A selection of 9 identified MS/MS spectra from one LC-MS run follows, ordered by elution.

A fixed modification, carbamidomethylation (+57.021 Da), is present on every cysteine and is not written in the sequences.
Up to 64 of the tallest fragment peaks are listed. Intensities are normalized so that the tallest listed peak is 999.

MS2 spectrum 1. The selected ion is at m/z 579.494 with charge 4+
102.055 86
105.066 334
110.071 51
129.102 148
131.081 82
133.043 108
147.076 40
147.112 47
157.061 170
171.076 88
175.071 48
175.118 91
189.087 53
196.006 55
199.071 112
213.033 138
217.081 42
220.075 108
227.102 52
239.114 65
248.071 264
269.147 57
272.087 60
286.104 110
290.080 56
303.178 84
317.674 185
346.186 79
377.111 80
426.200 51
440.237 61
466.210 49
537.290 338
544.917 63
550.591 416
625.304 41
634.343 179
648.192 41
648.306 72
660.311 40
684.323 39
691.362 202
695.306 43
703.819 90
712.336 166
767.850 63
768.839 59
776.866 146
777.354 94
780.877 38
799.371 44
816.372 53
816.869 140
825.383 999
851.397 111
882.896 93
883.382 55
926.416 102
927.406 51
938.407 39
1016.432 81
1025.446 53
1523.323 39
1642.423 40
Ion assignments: y1 = 175.118, y2 = 303.178, y3 = 440.237, y4 = 537.290, y4(2+) = 269.147, y5 = 634.343, y5(2+) = 317.674, y6 = 691.362, y6(2+) = 346.186, y7 = 851.397, y7(2+) = 426.200, y11(2+) = 648.306, y12(2+) = 712.336, y13(2+) = 776.866, y14(2+) = 825.383, y14(3+) = 550.591, y15(2+) = 882.896, y16(2+) = 926.416, b2 = 248.071, b3 = 377.111, y12-NH3(2+) = 703.819, y13-H2O(2+) = 767.850, y14-H2O(2+) = 816.372, y14-NH3(2+) = 816.869, b6-H2O = 648.192, a2 = 220.075, internal SS-CO = 147.076, internal SS-H2O = 157.061, internal SS = 175.071, internal ES-CO = 189.087, internal ES-H2O = 199.071, internal ES = 217.081, internal PE = 227.102, internal CE = 290.080, internal PEQRN = 625.304, imm(E) = 102.055, imm(H) = 110.071, imm(C(cam)) = 133.043
Peptide candidates:
* SCESSDPEQRNSSCGPPHQR (confidence 99%)

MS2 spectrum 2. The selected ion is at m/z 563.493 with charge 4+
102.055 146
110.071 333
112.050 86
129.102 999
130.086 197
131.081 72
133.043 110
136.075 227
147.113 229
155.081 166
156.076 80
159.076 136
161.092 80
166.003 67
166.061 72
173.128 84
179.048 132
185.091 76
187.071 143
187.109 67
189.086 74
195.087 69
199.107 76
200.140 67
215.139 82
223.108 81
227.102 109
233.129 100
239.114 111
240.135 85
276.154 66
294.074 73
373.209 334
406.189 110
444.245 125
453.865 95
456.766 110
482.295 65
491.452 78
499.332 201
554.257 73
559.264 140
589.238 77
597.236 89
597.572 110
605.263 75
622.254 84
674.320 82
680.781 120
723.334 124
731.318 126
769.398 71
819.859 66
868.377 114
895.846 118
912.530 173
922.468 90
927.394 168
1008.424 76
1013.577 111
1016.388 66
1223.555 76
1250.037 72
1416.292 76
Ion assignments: y1 = 147.113, y2 = 276.154, y3 = 373.209, y3(2+) = 187.109, y4 = 444.245, y5 = 559.264, y7 = 731.318, y1-H2O = 129.102, y1-NH3 = 130.086, b16-NH3(2+) = 895.846, imm(E) = 102.055, imm(H) = 110.071, imm(Y) = 136.075
Peptide candidates:
* QASYMYRHSHDGSGDDAPEK (confidence 90%)

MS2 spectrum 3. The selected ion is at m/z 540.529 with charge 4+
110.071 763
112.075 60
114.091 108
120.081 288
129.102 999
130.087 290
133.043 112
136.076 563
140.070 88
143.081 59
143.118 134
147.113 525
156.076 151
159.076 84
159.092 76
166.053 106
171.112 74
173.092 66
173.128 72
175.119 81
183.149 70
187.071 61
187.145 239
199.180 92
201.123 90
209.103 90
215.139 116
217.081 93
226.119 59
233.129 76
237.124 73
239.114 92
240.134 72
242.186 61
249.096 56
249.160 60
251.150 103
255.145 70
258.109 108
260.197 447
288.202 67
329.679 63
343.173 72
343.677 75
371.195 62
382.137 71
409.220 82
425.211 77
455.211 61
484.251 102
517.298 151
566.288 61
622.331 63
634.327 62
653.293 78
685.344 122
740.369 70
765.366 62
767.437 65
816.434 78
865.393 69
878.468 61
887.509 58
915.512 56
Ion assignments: y1 = 147.113, y2 = 260.197, y5 = 517.298, y7 = 767.437, b3 = 382.137, b6 = 653.293, b13(2+) = 765.366, y1-H2O = 129.102, y1-NH3 = 130.087, y2-H2O = 242.186, y8-H2O = 878.468, a2 = 217.081, internal AAD = 258.109, internal IAAD = 371.195, internal HTGI = 409.220, imm(H) = 110.071
Peptide candidates:
* DEHTGIHTMKLEHIAADIK (confidence 90%)

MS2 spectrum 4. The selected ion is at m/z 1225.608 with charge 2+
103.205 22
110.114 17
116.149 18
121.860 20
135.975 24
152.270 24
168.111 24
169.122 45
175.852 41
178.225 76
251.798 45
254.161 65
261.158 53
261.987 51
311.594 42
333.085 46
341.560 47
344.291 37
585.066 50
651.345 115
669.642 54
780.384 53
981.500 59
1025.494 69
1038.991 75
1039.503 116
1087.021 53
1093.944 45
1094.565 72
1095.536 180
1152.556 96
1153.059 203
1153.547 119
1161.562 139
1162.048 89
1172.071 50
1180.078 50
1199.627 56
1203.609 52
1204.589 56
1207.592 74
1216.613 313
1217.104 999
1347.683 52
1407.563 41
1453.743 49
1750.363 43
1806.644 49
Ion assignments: y2 = 261.158, y5 = 651.345, y6 = 780.384, b2 = 254.161, b17(2+) = 1038.991, b18(2+) = 1095.536, b19(2+) = 1152.556, b18-NH3(2+) = 1087.021, prec-H2O(2+) = 1216.613, prec-NH3(2+) = 1217.104, b19(2+) iso1 = 1153.059
Peptide candidates:
* RPKTCEQNTQLNSIENYLNK (confidence 90%)

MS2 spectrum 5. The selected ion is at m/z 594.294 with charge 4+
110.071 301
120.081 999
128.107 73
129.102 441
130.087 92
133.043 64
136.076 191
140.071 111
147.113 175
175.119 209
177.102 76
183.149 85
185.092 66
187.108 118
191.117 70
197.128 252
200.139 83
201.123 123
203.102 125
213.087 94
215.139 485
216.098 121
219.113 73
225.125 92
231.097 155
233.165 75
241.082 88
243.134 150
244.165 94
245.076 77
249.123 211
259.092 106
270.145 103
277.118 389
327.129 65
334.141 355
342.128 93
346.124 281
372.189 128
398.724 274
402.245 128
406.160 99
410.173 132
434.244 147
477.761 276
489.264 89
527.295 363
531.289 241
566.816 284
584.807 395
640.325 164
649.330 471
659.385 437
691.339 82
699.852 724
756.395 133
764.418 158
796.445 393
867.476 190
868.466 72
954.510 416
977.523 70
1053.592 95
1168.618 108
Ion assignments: y1 = 175.119, y3 = 402.245, y4 = 531.289, y5 = 659.385, y6 = 796.445, y6(2+) = 398.724, y7 = 867.476, y7(2+) = 434.244, y8 = 954.510, y8(2+) = 477.761, y9(2+) = 527.295, y10 = 1168.618, y10(2+) = 584.807, y11(2+) = 649.330, y12(2+) = 699.852, y13(2+) = 756.395, b2 = 243.134, y11-H2O(2+) = 640.325, y12-NH3(2+) = 691.339, b2-H2O = 225.125, b3-H2O = 372.189, a2 = 215.139, internal VS = 187.108, internal ET-CO = 203.102, internal ET-H2O = 213.087, internal TN = 216.098, internal ET = 231.097, internal EE-H2O = 241.082, internal ED = 245.076, internal FE-CO = 249.123, internal EE = 259.092, internal FE = 277.118, internal TED = 346.124, internal FEE = 406.160, imm(H) = 110.071, imm(F) = 120.081
Peptide candidates:
* ELFEETNITEDVSAHKENIR (confidence 99%)

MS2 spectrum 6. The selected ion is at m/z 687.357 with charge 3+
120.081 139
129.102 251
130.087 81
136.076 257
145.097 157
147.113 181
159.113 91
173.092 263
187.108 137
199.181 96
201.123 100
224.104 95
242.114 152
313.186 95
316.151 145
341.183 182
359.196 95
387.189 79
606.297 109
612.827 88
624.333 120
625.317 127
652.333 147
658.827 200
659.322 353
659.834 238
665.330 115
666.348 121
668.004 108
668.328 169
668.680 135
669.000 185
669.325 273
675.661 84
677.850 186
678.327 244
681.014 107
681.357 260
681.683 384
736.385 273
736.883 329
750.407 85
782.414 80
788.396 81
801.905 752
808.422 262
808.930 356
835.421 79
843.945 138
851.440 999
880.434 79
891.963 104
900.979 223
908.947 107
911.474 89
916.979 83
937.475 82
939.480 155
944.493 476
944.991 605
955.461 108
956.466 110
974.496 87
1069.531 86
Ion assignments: y1 = 147.113, y8 = 911.474, y14(2+) = 736.385, y15(2+) = 801.905, y16(2+) = 851.440, y17(2+) = 900.979, y18(2+) = 944.493, b2 = 173.092, b4 = 359.196, y1-H2O = 129.102, y1-NH3 = 130.087, y17-H2O(2+) = 891.963, b3-H2O = 242.114, b4-H2O = 341.183, a2 = 145.097, prec-H2O(3+) = 681.357, prec-NH3(3+) = 681.683, imm(F) = 120.081, y14(2+) iso1 = 736.883, y18(2+) iso1 = 944.991
Peptide candidates:
* ATSVVMSTTLASTSKDSVFK (confidence 90%)

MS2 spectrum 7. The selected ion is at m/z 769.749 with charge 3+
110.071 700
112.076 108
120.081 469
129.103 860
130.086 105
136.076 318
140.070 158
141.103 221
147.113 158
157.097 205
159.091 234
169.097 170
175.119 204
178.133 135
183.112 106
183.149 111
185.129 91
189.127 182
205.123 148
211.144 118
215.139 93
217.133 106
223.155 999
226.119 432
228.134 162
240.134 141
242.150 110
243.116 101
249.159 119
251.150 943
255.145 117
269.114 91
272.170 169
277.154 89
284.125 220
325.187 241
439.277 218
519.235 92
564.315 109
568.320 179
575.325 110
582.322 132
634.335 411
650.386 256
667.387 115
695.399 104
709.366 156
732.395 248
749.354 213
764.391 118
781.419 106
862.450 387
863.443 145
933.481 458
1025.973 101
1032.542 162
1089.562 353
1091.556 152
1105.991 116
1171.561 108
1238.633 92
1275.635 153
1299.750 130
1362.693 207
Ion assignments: y1 = 175.119, y2 = 272.170, y5 = 634.335, y6 = 749.354, y7 = 862.450, y8 = 933.481, y9 = 1032.542, y10 = 1089.562, y11 = 1275.635, y12 = 1362.693, b2 = 251.150, b5 = 575.325, y2-NH3 = 255.145, a2 = 223.155, internal GV-CO = 129.103, internal GV = 157.097, internal LP-CO = 183.149, internal AL = 185.129, internal LP = 211.144, internal PQ = 226.119, internal QV = 228.134, internal PQV = 325.187, internal PQVKE = 582.322, imm(H) = 110.071, imm(F) = 120.081, imm(W) = 159.091
Peptide candidates:
* HLPQVKELSWGVALDTNFPR (confidence 99%)

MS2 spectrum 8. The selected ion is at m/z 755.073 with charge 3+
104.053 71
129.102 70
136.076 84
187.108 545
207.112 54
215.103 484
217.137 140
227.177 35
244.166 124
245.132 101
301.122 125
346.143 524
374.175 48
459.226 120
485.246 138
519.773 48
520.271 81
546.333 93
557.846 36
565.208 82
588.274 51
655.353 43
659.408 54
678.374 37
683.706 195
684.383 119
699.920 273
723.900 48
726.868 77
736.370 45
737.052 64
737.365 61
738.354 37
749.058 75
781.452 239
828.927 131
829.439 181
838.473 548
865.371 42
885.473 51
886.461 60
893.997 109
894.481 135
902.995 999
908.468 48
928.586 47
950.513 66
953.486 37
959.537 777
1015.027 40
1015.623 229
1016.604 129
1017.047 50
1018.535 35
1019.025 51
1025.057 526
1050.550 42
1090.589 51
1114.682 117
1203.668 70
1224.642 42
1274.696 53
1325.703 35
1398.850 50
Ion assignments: y2 = 244.166, y6 = 659.408, y9 = 928.586, y10 = 1015.623, y11 = 1114.682, y11(2+) = 557.846, y14(2+) = 699.920, y15(2+) = 781.452, y16(2+) = 838.473, y17(2+) = 902.995, y18(2+) = 959.537, y19(2+) = 1025.057, y19(3+) = 683.706, b2 = 215.103, b3 = 346.143, b4 = 459.226, b5 = 588.274, b7 = 865.371, y1-H2O = 129.102, y17-H2O(2+) = 893.997, y17-NH3(2+) = 894.481, a2 = 187.108, internal ML-CO = 217.137, internal LL = 227.177, internal ML = 245.132, internal MLE = 374.175, imm(M) = 104.053, imm(Y) = 136.076
Peptide candidates:
* DVMLENYGNLVSVGLLSSKPK (confidence 99%)

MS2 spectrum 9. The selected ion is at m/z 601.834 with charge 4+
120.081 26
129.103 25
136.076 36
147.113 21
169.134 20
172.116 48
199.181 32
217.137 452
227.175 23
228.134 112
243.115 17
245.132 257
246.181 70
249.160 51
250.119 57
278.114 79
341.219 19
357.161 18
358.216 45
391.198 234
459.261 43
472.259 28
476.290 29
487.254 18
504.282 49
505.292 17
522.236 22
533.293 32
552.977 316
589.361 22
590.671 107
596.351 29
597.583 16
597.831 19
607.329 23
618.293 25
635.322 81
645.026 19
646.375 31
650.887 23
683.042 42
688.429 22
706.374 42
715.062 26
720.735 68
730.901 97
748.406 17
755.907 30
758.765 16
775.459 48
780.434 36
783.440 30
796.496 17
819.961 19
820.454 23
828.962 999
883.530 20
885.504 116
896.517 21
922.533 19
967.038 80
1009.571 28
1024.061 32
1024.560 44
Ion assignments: y1 = 147.113, y2 = 246.181, y5 = 533.293, y6 = 646.375, y7 = 783.440, y8 = 896.517, y11(2+) = 650.887, y12(2+) = 730.901, y13(2+) = 780.434, y14(2+) = 828.962, y14(3+) = 552.977, y15(2+) = 885.504, y15(3+) = 590.671, y16(2+) = 967.038, y16(3+) = 645.026, y17(2+) = 1024.061, y17(3+) = 683.042, y18(3+) = 720.735, b2 = 245.132, b3 = 358.216, b4 = 472.259, b5 = 635.322, b6 = 748.406, y1-H2O = 129.103, y14-H2O(2+) = 819.961, y14-NH3(2+) = 820.454, b5-NH3 = 618.293, a2 = 217.137, a5 = 607.329, prec-NH3(4+) = 597.583, internal LL-CO = 199.181, internal LL = 227.175, internal LN = 228.134, internal NY-CO = 250.119, internal NY = 278.114, internal LLN = 341.219, internal PVC = 357.161, internal LNY = 391.198, internal LLNY = 504.282, imm(Y) = 136.076, prec-NH3(4+) iso1 = 597.831, y17(2+) iso1 = 1024.560
Peptide candidates:
* MLLNYIPVCYKILHLTGEVK (confidence 99%)

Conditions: The sample: run type: standard. How were the ions fragmented? By HCD. These are synthetic peptides, not a digest.